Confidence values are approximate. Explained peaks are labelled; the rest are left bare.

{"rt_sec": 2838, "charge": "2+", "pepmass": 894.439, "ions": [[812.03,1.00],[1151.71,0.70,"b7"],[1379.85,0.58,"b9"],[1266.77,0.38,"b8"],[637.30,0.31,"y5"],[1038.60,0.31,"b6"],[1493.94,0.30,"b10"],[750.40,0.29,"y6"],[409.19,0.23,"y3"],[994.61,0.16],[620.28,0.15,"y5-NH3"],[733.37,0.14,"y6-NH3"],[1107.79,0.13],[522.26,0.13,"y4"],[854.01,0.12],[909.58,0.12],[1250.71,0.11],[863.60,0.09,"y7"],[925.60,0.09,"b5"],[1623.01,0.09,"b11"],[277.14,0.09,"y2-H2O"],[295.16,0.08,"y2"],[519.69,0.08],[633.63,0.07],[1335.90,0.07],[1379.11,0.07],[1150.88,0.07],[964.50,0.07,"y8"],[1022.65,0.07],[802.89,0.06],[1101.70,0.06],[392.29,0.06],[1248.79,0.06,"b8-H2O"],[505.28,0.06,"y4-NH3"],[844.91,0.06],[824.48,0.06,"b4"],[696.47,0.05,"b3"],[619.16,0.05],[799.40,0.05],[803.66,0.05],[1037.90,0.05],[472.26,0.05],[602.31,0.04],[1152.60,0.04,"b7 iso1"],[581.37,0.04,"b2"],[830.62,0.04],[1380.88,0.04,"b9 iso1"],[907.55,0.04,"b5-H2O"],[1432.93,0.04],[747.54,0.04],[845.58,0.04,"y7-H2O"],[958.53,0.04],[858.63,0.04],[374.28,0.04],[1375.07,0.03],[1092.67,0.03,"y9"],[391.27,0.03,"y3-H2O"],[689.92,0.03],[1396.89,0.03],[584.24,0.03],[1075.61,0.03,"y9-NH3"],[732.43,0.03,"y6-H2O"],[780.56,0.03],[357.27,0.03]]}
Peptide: [iTRAQ8plex]-M[Dioxidation]LDQTLLDLNEM[Oxidation]
Probability: 80%
Measured neutral mass: 1786.863 Da

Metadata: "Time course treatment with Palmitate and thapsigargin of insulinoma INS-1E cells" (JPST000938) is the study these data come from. Species: Rattus rattus. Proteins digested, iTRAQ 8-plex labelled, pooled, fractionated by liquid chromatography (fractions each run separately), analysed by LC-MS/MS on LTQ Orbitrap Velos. Conditions of this sample: material: INS-1E insulinoma cells; strain: INS-1E. Digestion of the proteins employed trypsin. MS instrument: LTQ Orbitrap Velos | fragmentation: CID. Expect fragment mass errors of up to 0.5 m/z.